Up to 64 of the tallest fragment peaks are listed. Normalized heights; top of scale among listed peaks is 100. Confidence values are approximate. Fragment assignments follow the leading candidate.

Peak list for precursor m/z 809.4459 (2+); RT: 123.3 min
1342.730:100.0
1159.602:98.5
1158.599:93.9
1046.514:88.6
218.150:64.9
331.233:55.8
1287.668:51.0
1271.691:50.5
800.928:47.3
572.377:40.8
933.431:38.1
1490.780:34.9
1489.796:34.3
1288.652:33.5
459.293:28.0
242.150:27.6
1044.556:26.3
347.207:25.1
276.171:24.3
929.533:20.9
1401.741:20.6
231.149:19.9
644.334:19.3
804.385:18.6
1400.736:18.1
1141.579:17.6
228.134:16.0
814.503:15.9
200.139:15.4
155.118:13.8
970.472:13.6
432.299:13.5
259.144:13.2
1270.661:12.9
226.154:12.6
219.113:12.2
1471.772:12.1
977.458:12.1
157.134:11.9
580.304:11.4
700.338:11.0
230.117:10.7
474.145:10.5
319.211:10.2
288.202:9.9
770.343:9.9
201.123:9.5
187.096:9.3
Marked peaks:
| m/z | ion |
|---|---|
| 218.150 | y2 +AK |
| 331.233 | y3 +L |
| 459.293 | y4 +Q |
| 572.377 | y5 +L |
| 814.503 | y7 +EI |
| 929.533 | y8 +D |
| 1044.556 | y9 +D |
| 1158.599 | y10 +N |
| 1271.691 | y11 +L |
| 1342.730 | y12 +A |
| 1489.796 | y13 +F |
| 276.171 | b2 +KF |
| 347.207 | b3 +A |
| 804.385 | b7 |
| 933.431 | b8 +E |
| 1046.514 | b9 +I |
| 1159.602 | b10 +L |
| 580.304 | b10++ |
| 1287.668 | b11 +Q |
| 644.334 | b11++ |
| 1400.736 | b12 +L |
| 1471.772 | b13 +A |
| 200.139 | y2-H2O |
| 201.123 | y2-NH3 |
| 259.144 | b2-NH3 |
| 1141.579 | b10-H2O |
| 319.211 | a3 |
| 800.928 | prec-NH3++ |
| 219.113 | internal FA |
| 228.134 | internal LN |
| 242.150 | internal LQ |
| 474.145 | internal NDDE |
| 1401.741 | b12 isotope |
Candidate: KFALNDDEILQLAK
P(correct): 0.99
Molecular formula: C73H120N18O23
Intensity explained: 83%
Protein: Phosphoenolpyruvate synthase (ppsA, O67899)
Position in protein: 290-303
Precursor neutral mass: 1616.877 Da

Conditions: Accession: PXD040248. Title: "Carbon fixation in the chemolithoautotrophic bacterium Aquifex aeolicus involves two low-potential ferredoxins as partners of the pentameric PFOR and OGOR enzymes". The sample is from Aquifex aeolicus. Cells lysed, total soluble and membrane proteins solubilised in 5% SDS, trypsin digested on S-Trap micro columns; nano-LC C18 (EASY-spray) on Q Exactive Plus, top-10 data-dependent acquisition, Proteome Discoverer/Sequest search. Sample details: strain: VF5; material: cells; medium: SME mineral medium with H2/CO2 and thiosulfate; time: late exponential phase; extract: soluble fraction. The sample was digested using trypsin. Frag. method: HCD.